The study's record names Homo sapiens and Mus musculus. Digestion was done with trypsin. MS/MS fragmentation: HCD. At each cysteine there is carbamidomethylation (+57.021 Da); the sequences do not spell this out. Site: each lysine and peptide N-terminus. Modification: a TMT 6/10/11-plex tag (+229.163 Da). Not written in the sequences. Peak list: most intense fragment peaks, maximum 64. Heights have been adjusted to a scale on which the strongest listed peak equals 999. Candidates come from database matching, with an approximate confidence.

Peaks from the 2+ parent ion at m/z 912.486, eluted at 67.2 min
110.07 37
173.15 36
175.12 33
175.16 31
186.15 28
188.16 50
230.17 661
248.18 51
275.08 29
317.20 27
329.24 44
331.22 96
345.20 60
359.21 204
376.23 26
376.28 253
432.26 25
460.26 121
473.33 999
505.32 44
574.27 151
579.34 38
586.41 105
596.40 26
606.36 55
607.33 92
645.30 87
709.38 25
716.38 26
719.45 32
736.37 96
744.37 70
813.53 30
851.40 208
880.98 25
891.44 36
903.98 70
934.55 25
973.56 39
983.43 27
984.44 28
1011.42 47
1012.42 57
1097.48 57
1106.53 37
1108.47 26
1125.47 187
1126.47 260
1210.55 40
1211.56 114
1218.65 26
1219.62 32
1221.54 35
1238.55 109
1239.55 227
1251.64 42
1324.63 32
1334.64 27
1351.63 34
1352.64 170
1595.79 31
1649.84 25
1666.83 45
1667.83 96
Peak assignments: y1 376.28, y2 473.33, y3 586.41, y5 813.53, y6 973.56, b1 359.21, b2 460.26, b3 607.33, b4 736.37, b5 851.40, b6 1011.42, b7 1125.47, b8 1238.55, b9 1351.63, b8-NH3 1221.54, a1 331.22, a2 432.26, a3 579.34, a6 983.43, a7 1097.48, a8 1210.55, prec-NH3++ 903.98, int(CN) 275.08, cleaved tag 230.17, b6 M+1 1012.42, b7 M+1 1126.47
Likeliest peptide: ETFEDCNLLPK
Assignment confidence: very high, 99%
Formula: C75[13C]8H132N16[15N]2O25S
Calculated mass: 1822.9541 Da
Matched intensity: 66%
Cleavages seen: 10 of 10
From protein: Asparagine synthetase [glutamine-hydrolyzing] (Asns, Q61024)
Location: 450-460
Species: Mus musculus
Order not shown by the fragments: none